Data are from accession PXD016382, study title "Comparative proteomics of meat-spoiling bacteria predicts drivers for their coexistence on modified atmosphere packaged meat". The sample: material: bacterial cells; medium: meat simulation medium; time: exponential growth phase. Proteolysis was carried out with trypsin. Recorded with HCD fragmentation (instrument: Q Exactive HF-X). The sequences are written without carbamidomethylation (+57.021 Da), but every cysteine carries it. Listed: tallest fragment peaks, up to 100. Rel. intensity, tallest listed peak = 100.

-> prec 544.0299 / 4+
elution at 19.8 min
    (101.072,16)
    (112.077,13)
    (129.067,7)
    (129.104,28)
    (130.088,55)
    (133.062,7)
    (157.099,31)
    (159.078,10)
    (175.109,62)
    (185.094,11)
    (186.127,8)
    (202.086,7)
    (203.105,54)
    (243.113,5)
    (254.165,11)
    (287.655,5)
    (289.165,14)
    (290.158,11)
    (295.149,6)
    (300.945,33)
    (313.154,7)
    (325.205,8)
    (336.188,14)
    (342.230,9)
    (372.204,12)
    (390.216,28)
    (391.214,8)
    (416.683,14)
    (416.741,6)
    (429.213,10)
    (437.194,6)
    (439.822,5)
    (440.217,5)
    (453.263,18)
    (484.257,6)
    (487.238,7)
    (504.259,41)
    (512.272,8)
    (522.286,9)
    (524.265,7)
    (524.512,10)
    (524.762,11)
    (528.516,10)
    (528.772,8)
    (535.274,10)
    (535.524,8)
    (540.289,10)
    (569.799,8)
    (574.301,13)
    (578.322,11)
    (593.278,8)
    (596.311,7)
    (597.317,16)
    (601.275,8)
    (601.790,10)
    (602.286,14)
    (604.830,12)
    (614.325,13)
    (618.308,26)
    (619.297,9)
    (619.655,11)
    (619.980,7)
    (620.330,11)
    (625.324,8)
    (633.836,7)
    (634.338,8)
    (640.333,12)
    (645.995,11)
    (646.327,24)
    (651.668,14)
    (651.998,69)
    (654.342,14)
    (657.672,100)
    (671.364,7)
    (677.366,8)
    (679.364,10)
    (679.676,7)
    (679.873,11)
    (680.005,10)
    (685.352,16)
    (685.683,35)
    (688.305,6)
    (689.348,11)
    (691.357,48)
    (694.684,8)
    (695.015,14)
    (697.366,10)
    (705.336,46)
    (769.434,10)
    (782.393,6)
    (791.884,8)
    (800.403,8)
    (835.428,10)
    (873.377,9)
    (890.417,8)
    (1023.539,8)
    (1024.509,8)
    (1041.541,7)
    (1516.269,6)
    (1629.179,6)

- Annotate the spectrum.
  289.165,y2
390.216,y3
504.259,y4
618.308,y5
705.336,y6
890.417,y8
601.790,y11^2
800.403,y15^2
619.655,y17^3
657.672,y18^3
691.357,y19^3
203.105,b2
574.301,b5
287.655,b5^2
671.364,b6
336.188,b6^2
578.322,b11^2
835.428,b16^2
372.204,y3-H2O
487.238,y4-NH3
601.275,y5-NH3
688.305,y6-NH3
437.194,y8-NH3^2
593.278,y11-NH3^2
791.884,y15-NH3^2
185.094,b2-H2O
569.799,b11-NH3^2
633.836,b12-NH3^2
175.109,a2
313.154,int PSQ
325.205,int RPA
101.072,immonium Q
602.286,y11^2 isotope
634.338,b12-NH3^2 isotope

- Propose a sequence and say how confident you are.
  TTNTRPATKPSQGQSNNTNR
Estimated probability: 0.99

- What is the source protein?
  Translation initiation factor IF-2 (infB, A0AAW9JZQ6, Carnobacterium maltaromaticum), residues 111 to 130.

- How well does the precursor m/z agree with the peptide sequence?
  The m/z calculates to 544.0231, so the error is +12.6 ppm.